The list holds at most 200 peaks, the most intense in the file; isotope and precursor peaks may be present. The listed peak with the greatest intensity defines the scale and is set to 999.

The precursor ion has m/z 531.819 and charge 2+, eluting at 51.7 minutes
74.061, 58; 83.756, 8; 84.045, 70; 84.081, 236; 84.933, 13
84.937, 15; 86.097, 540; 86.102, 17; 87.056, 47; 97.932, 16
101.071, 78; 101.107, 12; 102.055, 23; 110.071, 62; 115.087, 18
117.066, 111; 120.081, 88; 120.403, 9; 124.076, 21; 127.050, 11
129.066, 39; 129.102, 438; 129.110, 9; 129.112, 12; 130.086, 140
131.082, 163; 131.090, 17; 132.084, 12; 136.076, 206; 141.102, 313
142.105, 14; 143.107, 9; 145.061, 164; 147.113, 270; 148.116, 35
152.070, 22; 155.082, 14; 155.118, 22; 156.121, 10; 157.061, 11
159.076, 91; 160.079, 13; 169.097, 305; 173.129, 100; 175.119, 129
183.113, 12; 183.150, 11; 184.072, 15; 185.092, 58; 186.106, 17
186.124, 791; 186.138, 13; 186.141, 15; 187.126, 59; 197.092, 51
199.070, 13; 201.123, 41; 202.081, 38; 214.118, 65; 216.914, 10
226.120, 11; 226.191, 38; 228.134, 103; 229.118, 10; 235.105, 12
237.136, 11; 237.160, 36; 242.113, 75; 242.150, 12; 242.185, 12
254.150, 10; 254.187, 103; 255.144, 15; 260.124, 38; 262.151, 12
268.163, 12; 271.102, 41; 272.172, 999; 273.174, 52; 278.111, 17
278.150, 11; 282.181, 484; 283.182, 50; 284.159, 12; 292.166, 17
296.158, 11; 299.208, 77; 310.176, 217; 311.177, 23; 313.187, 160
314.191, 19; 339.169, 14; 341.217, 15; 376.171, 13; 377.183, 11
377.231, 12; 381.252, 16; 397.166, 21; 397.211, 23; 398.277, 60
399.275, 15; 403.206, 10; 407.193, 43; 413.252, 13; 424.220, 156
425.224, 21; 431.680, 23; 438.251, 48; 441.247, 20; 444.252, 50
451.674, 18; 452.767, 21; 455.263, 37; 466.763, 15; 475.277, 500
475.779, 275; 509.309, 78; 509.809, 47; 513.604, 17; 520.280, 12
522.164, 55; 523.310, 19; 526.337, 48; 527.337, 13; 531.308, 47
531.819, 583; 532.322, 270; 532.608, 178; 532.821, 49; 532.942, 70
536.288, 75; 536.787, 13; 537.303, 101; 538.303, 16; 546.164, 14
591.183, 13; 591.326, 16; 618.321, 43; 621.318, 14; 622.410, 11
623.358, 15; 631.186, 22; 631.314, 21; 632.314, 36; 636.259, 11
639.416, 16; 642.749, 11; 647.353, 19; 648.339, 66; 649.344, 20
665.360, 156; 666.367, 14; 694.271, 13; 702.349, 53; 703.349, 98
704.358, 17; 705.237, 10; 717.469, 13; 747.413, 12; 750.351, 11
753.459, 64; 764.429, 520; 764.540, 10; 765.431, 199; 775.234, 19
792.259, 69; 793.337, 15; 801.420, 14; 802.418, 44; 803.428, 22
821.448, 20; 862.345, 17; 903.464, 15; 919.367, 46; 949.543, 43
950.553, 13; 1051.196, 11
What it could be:
1. IK(cam)VQINYK [fairly high]
Explained intensity: 50% | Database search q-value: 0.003 | Organism: Nematostella vectensis | Precursor neutral mass: 1061.623 Da | Order not shown by the fragments: none
Peak assignments: y(1) +K at 147.113, y(2) +Y at 310.176, y(3) +N at 424.220, y(4) +I at 537.303, y(5) +Q at 665.360, y(6) +V at 764.429, y(7) +K(cam) at 949.543, y(7)(2+) at 475.277, b(2) +IK(cam) at 299.208, b(3) +V at 398.277, b(4) +Q at 526.337, b(5) +I at 639.416, b(6) +N at 753.459, b(6)(2+) at 377.231, y(1)-H2O at 129.102, y(1)-NH3 at 130.086, y(2)-H2O at 292.166, y(3)-NH3 at 407.193, y(4)-NH3 at 520.280, y(5)-NH3 at 648.339, y(7)-NH3(2+) at 466.763, b(2)-NH3 at 282.181, b(3)-NH3 at 381.252, b(4)-NH3 at 509.309, parent-NH3(2+) at 523.310, parent(2+) at 531.819, int VQI at 341.217, int K(cam)VQ at 413.252, int VQIN at 455.263, immonium Q-NH3 at 84.045, immonium K-NH3 at 84.081, immonium L/I at 86.097, immonium N at 87.056, immonium Q at 101.071, immonium K at 101.107, immonium Y at 136.076, y(1)-NH3 isotope at 131.090, y(1) isotope at 148.116, b(2)-NH3 isotope at 283.182, y(2) isotope at 311.177, y(3) isotope at 425.224, y(7)(2+) isotope at 475.779, b(4) isotope at 527.337, parent(2+) isotope at 532.322, parent(2+) 2nd isotope at 532.821, y(4) isotope at 538.303, y(5)-NH3 isotope at 649.344, y(5) isotope at 666.367, y(6) isotope at 765.431, y(7) isotope at 950.553

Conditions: The analysed material came from Nematostella vectensis. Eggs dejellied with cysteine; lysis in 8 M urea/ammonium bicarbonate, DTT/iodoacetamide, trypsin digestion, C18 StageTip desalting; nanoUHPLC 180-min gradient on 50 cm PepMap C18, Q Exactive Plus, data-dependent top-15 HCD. Proteolytic enzyme: trypsin. Ions fragmented via HCD.